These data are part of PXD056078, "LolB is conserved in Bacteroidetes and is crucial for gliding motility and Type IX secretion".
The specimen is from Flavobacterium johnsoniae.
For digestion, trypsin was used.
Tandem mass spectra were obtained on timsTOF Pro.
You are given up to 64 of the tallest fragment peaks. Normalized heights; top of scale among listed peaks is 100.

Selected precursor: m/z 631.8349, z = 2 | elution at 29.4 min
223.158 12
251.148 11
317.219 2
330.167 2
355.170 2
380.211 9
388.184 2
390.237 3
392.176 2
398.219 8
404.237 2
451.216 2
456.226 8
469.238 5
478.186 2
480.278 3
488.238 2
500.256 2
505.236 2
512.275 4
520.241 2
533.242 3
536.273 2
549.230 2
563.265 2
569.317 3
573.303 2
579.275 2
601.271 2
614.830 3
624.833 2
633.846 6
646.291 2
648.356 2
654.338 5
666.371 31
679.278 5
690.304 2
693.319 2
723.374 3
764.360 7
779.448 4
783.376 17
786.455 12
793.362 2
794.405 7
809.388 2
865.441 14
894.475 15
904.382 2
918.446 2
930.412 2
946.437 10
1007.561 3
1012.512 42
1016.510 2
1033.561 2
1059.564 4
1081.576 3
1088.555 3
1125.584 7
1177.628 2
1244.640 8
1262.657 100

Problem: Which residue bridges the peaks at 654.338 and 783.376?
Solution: The match is glutamate (E): gap 129.038, residue mass 129.043.

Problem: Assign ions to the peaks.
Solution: 317.22 = y3 +LGK | 480.28 = y4 +Y | 723.37 = y6 +NE | 794.41 = y7 +A | 865.44 = y8 +A | 1012.51 = y9 +F | 1125.58 = y10 +L | 251.15 = b2 +HL | 398.22 = b3 +F | 654.34 = b6 +AAN | 783.38 = b7 +E | 946.44 = b8 +Y | 380.21 = b3-H2O | 223.16 = a2 | 918.45 = a8 | 1262.66 = prec | 520.24 = int. NEYL

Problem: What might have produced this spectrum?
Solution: HLFAANEYLGK - 99%

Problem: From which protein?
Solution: Queuine tRNA-ribosyltransferase (tgt, A0A1J7CDK7), residues 324 to 334.

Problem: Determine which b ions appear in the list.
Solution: b2, b3, b6, b7 and b8.